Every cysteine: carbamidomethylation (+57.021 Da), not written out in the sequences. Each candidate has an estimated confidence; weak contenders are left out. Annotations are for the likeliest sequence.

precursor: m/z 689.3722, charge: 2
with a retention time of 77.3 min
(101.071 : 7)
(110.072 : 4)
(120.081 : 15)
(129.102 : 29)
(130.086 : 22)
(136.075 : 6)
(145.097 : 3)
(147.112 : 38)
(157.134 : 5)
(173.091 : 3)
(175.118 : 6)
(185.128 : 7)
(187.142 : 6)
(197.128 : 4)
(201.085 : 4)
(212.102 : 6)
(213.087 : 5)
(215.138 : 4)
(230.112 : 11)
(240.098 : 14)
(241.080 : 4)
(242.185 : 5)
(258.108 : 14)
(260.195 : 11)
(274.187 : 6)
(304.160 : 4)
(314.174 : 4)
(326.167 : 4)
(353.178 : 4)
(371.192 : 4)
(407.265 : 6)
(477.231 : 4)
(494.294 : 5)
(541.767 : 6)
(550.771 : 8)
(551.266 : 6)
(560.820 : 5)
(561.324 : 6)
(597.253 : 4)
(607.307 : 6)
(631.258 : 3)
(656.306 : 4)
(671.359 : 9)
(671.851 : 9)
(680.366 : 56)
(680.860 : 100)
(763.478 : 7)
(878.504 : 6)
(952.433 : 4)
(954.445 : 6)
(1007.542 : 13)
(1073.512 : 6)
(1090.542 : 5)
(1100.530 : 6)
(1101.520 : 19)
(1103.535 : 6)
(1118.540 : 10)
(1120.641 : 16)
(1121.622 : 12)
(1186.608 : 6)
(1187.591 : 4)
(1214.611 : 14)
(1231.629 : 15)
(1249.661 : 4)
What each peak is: 147.112: y1 +K; 260.195: y2 +L; 407.265: y3 +F; 494.294: y4 +S; 763.478: y6 +RI; 878.504: y7 +D; 1007.542: y8 +E; 1120.641: y9 +I; 560.820: y9 2+; 1249.661: y10 +E; 258.108: b2 +QE; 371.192: b3 +I; 1118.540: b9; 1231.629: b10 +L; 129.102: y1-H2O; 130.086: y1-NH3; 242.185: y2-H2O; 240.098: b2-H2O; 241.080: b2-NH3; 353.178: b3-H2O; 597.253: b5-H2O; 954.445: b8-NH3; 477.231: b8-H2O 2+; 1100.530: b9-H2O; 1101.520: b9-NH3; 550.771: b9-H2O 2+; 551.266: b9-NH3 2+; 1214.611: b10-NH3; 607.307: b10-H2O 2+; 101.071: a1; 230.112: a2; 1090.542: a9; 680.366: prec-H2O 2+; 680.860: prec-NH3 2+; 120.081: immonium F; 561.324: y9 2+ M+1
Best hit: QEIEDRISFLK (very high, 99%)
Calculated monoisotopic mass: 1376.7300 Da; Intensity explained: 77%; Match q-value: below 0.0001; Measured neutral mass: 1376.730 Da; Stretches of unproven order: R6-I7

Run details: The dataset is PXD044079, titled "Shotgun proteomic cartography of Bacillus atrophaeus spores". Sample origin: Bacillus atrophaeus ATCC 9372. Experimental condition: strain: ATCC 9372; material: spores; extract: SDS-PAGE single band, trypsin digest. The proteins had been digested by trypsin. Recorded on Q Exactive HF.